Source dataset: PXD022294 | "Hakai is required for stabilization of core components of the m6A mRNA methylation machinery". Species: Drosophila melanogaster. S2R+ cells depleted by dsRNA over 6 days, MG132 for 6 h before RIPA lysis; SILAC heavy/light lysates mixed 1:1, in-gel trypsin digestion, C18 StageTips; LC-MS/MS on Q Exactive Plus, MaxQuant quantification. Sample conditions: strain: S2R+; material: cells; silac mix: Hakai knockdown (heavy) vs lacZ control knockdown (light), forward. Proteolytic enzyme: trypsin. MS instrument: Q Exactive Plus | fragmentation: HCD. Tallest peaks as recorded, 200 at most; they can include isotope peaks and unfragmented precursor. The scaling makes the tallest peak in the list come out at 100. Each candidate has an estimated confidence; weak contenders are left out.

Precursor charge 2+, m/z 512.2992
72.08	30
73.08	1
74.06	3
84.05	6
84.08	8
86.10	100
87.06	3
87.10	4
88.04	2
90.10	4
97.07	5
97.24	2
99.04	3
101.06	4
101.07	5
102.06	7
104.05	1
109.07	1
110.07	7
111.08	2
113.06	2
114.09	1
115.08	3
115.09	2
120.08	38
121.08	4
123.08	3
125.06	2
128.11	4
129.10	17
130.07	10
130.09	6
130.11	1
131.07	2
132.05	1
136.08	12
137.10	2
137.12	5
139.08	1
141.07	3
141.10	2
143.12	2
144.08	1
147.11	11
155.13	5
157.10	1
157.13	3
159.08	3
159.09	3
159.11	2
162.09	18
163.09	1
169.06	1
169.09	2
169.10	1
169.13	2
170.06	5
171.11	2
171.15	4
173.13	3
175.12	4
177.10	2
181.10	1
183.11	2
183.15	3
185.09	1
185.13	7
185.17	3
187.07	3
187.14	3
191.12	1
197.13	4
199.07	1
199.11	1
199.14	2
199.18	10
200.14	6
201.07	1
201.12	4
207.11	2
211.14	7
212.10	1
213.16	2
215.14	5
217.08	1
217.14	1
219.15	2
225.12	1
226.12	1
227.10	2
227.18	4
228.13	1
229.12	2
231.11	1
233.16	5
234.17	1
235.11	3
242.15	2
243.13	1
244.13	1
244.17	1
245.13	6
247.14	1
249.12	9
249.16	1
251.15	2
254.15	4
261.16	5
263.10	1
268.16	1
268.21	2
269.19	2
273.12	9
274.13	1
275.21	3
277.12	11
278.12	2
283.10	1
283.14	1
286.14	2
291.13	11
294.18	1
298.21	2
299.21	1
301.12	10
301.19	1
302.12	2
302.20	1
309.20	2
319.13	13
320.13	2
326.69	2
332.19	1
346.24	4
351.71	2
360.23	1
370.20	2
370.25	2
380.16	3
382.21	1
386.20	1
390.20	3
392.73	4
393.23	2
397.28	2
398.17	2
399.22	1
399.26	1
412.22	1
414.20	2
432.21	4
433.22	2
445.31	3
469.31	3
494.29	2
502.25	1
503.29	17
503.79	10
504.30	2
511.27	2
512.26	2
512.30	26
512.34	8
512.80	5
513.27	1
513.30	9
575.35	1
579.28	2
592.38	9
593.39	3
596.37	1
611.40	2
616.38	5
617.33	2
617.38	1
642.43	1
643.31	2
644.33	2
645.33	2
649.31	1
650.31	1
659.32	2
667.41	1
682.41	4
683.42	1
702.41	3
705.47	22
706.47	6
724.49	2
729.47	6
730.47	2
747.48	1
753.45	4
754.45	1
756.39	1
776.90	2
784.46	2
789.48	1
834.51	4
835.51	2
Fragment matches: 86.10 Imm-L/I, 120.08 Imm-F, 72.08 Imm-V, 705.47 y6+, 162.09 a1+, 129.10 y1-H2O+, 503.29 parent-H2O++, 319.13 b2+, 147.11 y1+, 291.13 a2+, 301.12 b2-H2O+, 503.79 parent-H2O++ isotope, 592.38 y5+, 84.08 Imm-K-NH3, 102.06 Imm-E, 706.47 y6+ isotope, 130.09 y1-NH3+, 200.14 AK internal, 84.05 Imm-E-H2O, 233.16 LF-CO internal, 261.16 LF internal, 215.14 EL-CO internal, 432.21 b3+, 87.10 Imm-L/I isotope, 834.51 y7+, 121.08 Imm-F isotope, 346.24 y3+, 390.20 ELF internal, 445.31 y4+, 275.21 y2+, 593.39 y5+ isotope, 504.30 parent-H2O++ 2nd isotope, 414.20 b3-H2O+, 143.12 VA-CO internal, 171.11 VA internal, 302.12 b2-H2O+ isotope, 579.28 b4+, 835.51 y7+ isotope, 433.22 b3+ isotope, 320.13 b2+ isotope, 219.15 FV-CO internal, 225.12 EL-H2O internal, 243.13 EL internal, 299.21 VAK internal, 73.08 Imm-V isotope, 163.09 a1+ isotope, 130.11 y1-H2O+ isotope, 360.23 LFV internal, 234.17 LF-CO internal isotope, 575.35 y5-NH3+, 247.14 FV internal
First choice: (ac)-FELFVAKK
Posterior probability: 0.80
Observed mass: 1022.584 Da